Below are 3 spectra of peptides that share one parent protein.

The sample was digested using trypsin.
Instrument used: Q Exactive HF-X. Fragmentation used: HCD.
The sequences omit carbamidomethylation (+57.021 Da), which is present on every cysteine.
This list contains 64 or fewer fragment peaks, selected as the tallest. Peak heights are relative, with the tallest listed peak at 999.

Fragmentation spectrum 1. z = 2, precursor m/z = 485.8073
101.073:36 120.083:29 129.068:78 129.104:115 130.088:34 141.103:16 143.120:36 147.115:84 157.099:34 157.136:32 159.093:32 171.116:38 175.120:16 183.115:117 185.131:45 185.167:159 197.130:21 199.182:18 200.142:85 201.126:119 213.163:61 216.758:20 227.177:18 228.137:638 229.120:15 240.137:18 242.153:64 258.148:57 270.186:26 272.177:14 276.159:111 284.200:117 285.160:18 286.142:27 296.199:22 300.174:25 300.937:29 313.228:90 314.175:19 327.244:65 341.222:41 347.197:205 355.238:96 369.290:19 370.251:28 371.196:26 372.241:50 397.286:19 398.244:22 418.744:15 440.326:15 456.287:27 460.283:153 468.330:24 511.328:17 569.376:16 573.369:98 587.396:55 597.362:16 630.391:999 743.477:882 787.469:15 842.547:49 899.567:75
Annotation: 147.12 -> y1+ +K | 276.16 -> y2+ +E | 347.20 -> y3+ +A | 460.28 -> y4+ +L | 573.37 -> y5+ +L | 630.39 -> y6+ +G | 743.48 -> y7+ +L | 372.24 -> y7++ | 842.55 -> y8+ +V | 899.57 -> y9+ +G | 129.07 -> b2+ +AG | 228.14 -> b3+ +V | 341.22 -> b4+ +L | 398.24 -> b5+ +G | 511.33 -> b6+ +L | 129.10 -> y1-H2O+ | 130.09 -> y1-NH3+ | 258.15 -> y2-H2O+ | 101.07 -> a2+ | 200.14 -> a3+ | 313.23 -> a4+ | 370.25 -> a5+ | 143.12 -> int LG-CO | 157.10 -> int GV | 157.14 -> int LA-CO | 171.12 -> int LG | 185.13 -> int LA | 185.17 -> int VL-CO | 199.18 -> int LL-CO | 213.16 -> int VL | 227.18 -> int LL | 270.19 -> int GVL | 284.20 -> int LGL | 314.18 -> int LAE | 355.24 -> int GLLA | 397.29 -> int LGLL
Rank 1: AGVLGLLAEK [0.99]

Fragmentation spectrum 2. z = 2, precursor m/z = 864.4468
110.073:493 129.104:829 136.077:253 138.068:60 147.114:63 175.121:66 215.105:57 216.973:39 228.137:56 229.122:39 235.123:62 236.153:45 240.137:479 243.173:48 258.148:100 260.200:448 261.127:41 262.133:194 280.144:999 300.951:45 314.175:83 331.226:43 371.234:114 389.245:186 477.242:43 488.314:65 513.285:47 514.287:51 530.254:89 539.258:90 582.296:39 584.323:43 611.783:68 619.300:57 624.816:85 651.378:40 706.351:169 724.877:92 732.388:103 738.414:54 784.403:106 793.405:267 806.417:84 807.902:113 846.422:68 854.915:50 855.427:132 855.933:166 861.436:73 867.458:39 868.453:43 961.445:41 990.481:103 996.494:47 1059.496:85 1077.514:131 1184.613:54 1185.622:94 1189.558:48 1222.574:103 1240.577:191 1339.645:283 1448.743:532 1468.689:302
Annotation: 260.20 -> y2+ +KI | 389.25 -> y3+ +E | 488.31 -> y4+ +V | 651.38 -> y5+ +Y | 738.41 -> y6+ +S | 867.46 -> y7+ +E | 996.49 -> y8+ +E | 1448.74 -> y12+ | 724.88 -> y12++ | 793.41 -> y13++ +H | 280.14 -> b3+ +AAH | 619.30 -> b6+ +PNQ | 732.39 -> b7+ +L | 861.44 -> b8+ +E | 990.48 -> b9+ +E | 1077.51 -> b10+ +S | 539.26 -> b10++ | 1240.58 -> b11+ +Y | 1339.65 -> b12+ +V | 1468.69 -> b13+ +E | 243.17 -> y2-NH3+ | 371.23 -> y3-H2O+ | 784.40 -> y13-H2O++ | 262.13 -> b3-H2O+ | 1059.50 -> b10-H2O+ | 530.25 -> b10-H2O++ | 1222.57 -> b11-H2O+ | 611.78 -> b11-H2O++ | 855.93 -> precursor-NH3++ | 229.12 -> int VE | 235.12 -> int HP | 240.14 -> int EK-H2O | 258.15 -> int EK | 582.30 -> int PNQLE | 110.07 -> imm H | 136.08 -> imm Y
Rank 1: AAHPNQLEESYVEKI [0.99]

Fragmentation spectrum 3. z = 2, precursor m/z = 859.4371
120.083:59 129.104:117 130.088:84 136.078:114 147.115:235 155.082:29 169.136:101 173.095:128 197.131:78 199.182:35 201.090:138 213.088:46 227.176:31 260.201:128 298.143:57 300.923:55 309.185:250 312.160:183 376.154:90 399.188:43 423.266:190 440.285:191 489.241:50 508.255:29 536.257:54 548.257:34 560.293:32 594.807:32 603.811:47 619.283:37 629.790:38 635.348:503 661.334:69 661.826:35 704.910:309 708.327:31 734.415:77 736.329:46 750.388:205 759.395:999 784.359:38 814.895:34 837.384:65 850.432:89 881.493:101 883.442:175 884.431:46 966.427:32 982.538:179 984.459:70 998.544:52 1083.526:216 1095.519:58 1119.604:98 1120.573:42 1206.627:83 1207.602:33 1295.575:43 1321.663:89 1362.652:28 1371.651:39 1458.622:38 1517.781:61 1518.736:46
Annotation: 147.12 -> y1+ +K | 260.20 -> y2+ +L | 423.27 -> y3+ +Y | 635.35 -> y5+ +PD | 734.42 -> y6+ +V | 881.49 -> y7+ +F | 982.54 -> y8+ +T | 1119.60 -> y9+ +H | 1206.63 -> y10+ +S | 603.81 -> y10++ | 1321.66 -> y11+ +D | 661.33 -> y11++ | 1517.78 -> y13+ +PV | 759.40 -> y13++ | 201.09 -> b2+ +AE | 298.14 -> b3+ +P | 736.33 -> b7+ | 837.38 -> b8+ +T | 984.46 -> b9+ +F | 1083.53 -> b10+ +V | 129.10 -> y1-H2O+ | 130.09 -> y1-NH3+ | 594.81 -> y10-H2O++ | 750.39 -> y13-H2O++ | 173.10 -> a2+ | 850.43 -> precursor-H2O++ | 169.14 -> int PV-CO | 197.13 -> int PV | 213.09 -> int PD | 312.16 -> int PVD | 376.15 -> int PDY | 489.24 -> int PDYL | 536.26 -> int PVDSH | 120.08 -> imm F | 136.08 -> imm Y
Rank 1: AEPVDSHTFVPDYLK [0.99]

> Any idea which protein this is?
tRNA (Adenosine(37)-N6)-threonylcarbamoyltransferase complex dimerization subunit type 1 TsaB (tsaB, A0AAW9K3N9, Carnobacterium maltaromaticum).

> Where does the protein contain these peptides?
AGVLGLLAEK (194-203), AEPVDSHTFVPDYLK (204-218), AAHPNQLEESYVEKI (228-242).

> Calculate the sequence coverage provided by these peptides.
40 of 242 residues, which is 17%.